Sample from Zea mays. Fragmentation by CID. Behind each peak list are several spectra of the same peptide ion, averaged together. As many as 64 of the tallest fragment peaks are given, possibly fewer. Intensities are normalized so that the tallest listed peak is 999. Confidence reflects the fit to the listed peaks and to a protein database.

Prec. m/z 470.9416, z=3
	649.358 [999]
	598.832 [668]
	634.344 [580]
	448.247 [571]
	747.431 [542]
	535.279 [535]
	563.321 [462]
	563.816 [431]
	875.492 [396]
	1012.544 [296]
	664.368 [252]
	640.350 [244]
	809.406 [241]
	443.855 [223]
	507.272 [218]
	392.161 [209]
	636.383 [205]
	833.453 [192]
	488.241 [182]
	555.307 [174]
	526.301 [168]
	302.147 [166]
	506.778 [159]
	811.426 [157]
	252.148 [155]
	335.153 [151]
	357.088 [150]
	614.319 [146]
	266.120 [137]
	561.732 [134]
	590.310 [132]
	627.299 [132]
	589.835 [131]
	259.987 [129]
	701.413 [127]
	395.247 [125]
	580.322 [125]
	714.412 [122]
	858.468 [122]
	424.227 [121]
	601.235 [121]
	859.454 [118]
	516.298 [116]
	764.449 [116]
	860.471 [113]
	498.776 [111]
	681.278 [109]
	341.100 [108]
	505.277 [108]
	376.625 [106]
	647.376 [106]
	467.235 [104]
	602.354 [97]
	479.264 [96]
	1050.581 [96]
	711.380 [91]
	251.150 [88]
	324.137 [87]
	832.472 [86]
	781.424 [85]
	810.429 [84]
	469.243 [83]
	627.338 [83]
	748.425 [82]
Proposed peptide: ITALHQIVSPFGK
Est. probability: 0.99
Not ruled out: none
Calculated monoisotopic mass: 1409.8031 Da; Matched intensity: 56%; Bonds covered: 9 of 12; Stretches of unproven order: P10-K13
Matched peaks: 251.150: int. LH, 266.120: int. HQ, 302.147: int. PFG, 448.247: y4, 506.778: y9++, 535.279: y5, 563.321: y10++, 563.816: y10++ M+1, 589.835: y11-H2O++, 590.310: y11-NH3++, 598.832: y11++, 634.344: y6, 636.383: a6, 640.350: y12-H2O++, 649.358: y12++, 664.368: b6, 747.431: y7, 748.425: y7 M+1, 858.468: y8-NH3, 875.492: y8, 1012.544: y9